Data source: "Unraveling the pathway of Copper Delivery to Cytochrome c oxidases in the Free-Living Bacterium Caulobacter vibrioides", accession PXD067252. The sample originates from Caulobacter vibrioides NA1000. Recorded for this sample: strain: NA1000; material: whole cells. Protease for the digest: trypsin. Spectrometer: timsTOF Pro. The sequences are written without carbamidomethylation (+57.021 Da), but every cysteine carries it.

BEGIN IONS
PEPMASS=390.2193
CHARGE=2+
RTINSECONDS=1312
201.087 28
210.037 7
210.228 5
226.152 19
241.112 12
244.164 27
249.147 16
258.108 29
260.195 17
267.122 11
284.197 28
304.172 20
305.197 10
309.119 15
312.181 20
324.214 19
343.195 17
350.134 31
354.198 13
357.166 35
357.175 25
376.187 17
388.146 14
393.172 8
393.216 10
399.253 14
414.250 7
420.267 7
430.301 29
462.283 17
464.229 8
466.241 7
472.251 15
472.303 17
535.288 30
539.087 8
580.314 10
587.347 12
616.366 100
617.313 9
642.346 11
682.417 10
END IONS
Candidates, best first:
* YGEAVLK, medium, 70%
Neutral mass: 778.424 Da
Identified fragments: 258.11 internal-GEA; 260.20 y2+; 284.20 internal-AVL; 350.13 b3+; 357.18 internal-GEAV; 430.30 y4+; 616.37 y6+